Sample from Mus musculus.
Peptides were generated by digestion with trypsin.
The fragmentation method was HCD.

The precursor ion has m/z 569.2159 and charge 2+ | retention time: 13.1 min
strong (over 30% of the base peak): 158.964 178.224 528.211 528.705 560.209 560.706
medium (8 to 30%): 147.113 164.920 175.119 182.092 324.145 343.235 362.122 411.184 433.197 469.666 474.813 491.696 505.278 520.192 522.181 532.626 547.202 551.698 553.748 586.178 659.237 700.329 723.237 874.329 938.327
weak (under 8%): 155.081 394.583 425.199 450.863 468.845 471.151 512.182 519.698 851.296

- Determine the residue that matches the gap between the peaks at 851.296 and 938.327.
  A residue mass of 87.032, that of serine (S), matches the observed gap of 87.031.

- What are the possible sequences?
  - QASQHDM[+15.9949]C[+45.9877]R (confidence 0.99)

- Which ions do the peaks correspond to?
  y1 (175.119), y3 (471.151), y4 (586.178), y5 (723.237), y5 2+ (362.122), y6 (851.296), y7 (938.327), y7 2+ (469.666), y4-CH4SO (522.181), y5-CH4SO (659.237), y7-CH4SO (874.329), b2-H2O (182.092), p-H2O 2+ (560.209), p-NH3 2+ (560.706)

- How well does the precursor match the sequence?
  From the calculated m/z, 569.2153, an error of +1.0 ppm follows.

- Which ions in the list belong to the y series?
  y1, y3, y4, y5, y6 and y7.